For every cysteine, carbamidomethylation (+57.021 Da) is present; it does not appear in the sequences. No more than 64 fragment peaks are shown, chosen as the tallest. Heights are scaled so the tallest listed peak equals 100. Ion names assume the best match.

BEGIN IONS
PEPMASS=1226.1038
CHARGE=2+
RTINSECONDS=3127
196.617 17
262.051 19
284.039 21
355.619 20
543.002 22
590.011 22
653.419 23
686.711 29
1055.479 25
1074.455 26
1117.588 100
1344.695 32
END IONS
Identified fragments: 1117.59 is y11, 1344.70 is y13
ID: ELSSAM[+15.9949]ETEINLPFITADATGPK - low
Precursor neutral mass: 2450.193 Da

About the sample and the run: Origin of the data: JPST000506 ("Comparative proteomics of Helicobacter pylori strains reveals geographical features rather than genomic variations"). Sample conditions: organism: Helicobacter pylori. Proteins were subjected to digestion with trypsin.